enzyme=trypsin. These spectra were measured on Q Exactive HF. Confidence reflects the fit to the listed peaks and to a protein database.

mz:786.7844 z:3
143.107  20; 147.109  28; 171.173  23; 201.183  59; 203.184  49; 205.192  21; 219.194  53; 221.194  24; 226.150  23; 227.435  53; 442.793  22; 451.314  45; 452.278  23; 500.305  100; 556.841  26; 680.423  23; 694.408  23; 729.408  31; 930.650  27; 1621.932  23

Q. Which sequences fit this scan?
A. (+304.21)-FK(+304.21)DIFQEIYDK(+304.21) (0.99)

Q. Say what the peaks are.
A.
* 500.305 = b3 2+
* 451.314 = y1
* 729.408 = y3
* 556.841 = b4 2+
* 452.278 = b1
* 694.408 = b6 2+
* 442.793 = b2 2+

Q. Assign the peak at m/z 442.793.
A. m/z 442.793: b2 2+, the first 2 residues (FK), charge 2+.

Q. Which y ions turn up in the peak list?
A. y1 and y3.